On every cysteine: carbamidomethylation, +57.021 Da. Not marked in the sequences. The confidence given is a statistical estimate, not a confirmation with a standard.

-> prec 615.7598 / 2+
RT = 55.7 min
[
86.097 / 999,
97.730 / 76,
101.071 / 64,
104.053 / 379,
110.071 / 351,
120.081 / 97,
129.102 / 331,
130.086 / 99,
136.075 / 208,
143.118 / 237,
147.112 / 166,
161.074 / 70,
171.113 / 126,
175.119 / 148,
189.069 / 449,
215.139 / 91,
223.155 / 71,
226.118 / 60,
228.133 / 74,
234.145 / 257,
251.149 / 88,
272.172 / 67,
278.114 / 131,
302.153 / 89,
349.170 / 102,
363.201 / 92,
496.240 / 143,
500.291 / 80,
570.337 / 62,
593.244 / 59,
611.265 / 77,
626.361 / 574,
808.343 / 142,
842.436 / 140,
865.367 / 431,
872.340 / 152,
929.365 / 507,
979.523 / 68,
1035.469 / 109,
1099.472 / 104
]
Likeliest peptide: MGLGGGM(ox)DFDSK (confidence 0.99)
Formula: C50H79N13O19S2
Calculated monoisotopic mass: 1229.5057 Da
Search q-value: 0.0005
Protein match: NAD-dependent protein deacetylase sirtuin-2 (Sirt2, Q8VDQ8)
Location: 301-312
Organism: Mus musculus
Neutral mass: 1229.505 Da
Termini: one end was not made by the enzyme
Peak assignments:
y1	147.112
y2	234.145
y3	349.170
y4	496.240
y5	611.265
y8	872.340
y9	929.365
y11	1099.472
b2	189.069
b3	302.153
y1-18	129.102
y1-17	130.086
y8-64	808.343
y9-64	865.367
y11-64	1035.469
a2	161.074
int. GL-28	143.118
int. GL	171.113
int. GLG	228.133
L/I immonium	86.097
M immonium	104.053
F immonium	120.081

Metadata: Species of origin: Mus musculus. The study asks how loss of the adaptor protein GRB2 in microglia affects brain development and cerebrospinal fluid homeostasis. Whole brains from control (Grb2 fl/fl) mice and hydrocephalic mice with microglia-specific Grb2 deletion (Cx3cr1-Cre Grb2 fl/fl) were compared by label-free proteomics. Recorded for this sample: material: whole brain; genotype: wild type (Grb2 fl/fl control). Enzyme used for proteolysis: trypsin. Mass spectrometer Q Exactive Plus, fragmentation HCD.